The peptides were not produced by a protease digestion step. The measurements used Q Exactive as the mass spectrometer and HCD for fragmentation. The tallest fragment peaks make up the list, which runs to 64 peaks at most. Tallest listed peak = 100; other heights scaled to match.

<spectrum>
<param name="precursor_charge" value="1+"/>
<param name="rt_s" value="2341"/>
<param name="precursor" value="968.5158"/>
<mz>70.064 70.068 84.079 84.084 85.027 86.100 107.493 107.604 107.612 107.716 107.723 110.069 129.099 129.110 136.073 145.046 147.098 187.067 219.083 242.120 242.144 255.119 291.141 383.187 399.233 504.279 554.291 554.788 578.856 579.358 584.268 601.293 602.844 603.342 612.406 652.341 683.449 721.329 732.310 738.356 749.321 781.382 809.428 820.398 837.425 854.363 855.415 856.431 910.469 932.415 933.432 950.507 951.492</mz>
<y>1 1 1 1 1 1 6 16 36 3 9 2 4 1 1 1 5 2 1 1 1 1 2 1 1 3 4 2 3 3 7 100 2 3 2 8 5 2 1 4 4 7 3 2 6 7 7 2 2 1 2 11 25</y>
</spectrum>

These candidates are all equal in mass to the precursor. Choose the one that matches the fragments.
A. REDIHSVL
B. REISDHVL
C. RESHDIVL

B fits best. Totals of matched b and y ions: 2 for A, 4 for B and 2 for C.

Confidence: fairly confident, 95%
Marked peaks: 399.23 b3, 601.29 b5, 738.36 b6, 837.43 b7, 584.27 b5-17, 721.33 b6-17, 820.40 b7-17, 809.43 a7, 950.51 precursor-18, 951.49 precursor-17, 110.07 Imm-H